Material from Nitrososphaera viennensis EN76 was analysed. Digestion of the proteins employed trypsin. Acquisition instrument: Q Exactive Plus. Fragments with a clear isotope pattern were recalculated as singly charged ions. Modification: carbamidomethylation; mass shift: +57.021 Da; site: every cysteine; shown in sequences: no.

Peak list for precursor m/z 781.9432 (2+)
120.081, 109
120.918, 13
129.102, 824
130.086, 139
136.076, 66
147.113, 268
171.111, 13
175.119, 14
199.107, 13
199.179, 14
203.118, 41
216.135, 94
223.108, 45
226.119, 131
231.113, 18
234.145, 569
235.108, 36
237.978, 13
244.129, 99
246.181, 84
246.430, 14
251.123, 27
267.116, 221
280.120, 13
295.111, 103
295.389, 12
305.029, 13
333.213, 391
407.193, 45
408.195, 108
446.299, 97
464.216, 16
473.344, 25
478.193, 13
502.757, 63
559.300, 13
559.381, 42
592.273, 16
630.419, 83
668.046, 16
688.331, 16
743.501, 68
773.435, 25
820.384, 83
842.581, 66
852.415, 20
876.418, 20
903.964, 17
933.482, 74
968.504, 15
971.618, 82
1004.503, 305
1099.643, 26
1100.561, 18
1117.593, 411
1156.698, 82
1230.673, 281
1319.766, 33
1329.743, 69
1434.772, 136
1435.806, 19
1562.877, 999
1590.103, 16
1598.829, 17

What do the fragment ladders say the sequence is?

The uncharged mass of the precursor at m/z 781.9432 (2+) is 1561.872 Da.

Series: y; read from: C-terminus; start: water plus a proton (19.018):
y1 147.113: +128.095 = K
y2 234.145: +87.032 = S
y3 333.213: +99.068 = V
y4 446.299: +113.086 = L/I
y5 559.381: +113.082 = L/I
y6 630.419: +71.038 = A
y7 743.501: +113.082 = L/I
y8 842.581: +99.080 = V
y9 971.618: +129.037 = E
y11 1156.698: +185.080 = a gap consistent with A + N, or G + Q
y12 1319.766: +163.068 = Y
Subtracting the last y ion from MH+: 243.11 = a gap consistent with D + K, or G + W

b series, read from the N-terminus, beginning at a proton (1.007):
b2 244.129: +243.122 = a gap consistent with D + K, or R + S
b3 407.193: +163.064 = Y
b4 464.216: +57.023 = G
b5 592.273: +128.057 = Q
b7 820.384: +228.111 = a gap consistent with D + L/I, or E + V, or M + P
b8 933.482: +113.098 = L/I
b9 1004.503: +71.021 = A
b10 1117.593: +113.090 = L/I
b11 1230.673: +113.080 = L/I
b12 1329.743: +99.070 = V
The gap from the last b ion to the whole peptide (MH+, less water) is 215.13, which corresponds to a gap consistent with K + S

From these steps alone: [gap 243.122]YGQEVLALLVSK. Each L may be isoleucine.

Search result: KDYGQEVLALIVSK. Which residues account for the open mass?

Gap 243.122 -> KD (243.122)
Total: 1561.872 Da calculated, 1561.872 Da from the precursor.

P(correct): 0.99
Peak identities: 147.113 [y1]; 234.145 [y2]; 333.213 [y3]; 446.299 [y4]; 559.381 [y5]; 630.419 [y6]; 743.501 [y7]; 842.581 [y8]; 971.618 [y9]; 1156.698 [y11]; 1319.766 [y12]; 1434.772 [y13]; 244.129 [b2]; 407.193 [b3]; 464.216 [b4]; 592.273 [b5]; 820.384 [b7]; 933.482 [b8]; 1004.503 [b9]; 502.757 [b9++]; 1117.593 [b10]; 559.300 [b10++]; 1230.673 [b11]; 1329.743 [b12]; 129.102 [y1-H2O]; 130.086 [y1-NH3]; 226.119 [b2-H2O]; 1100.561 [b10-NH3]; 216.135 [a2]; 773.435 [p-NH3++]; 1562.877 [p]; 478.193 [YGQE internal]; 136.076 [imm Y]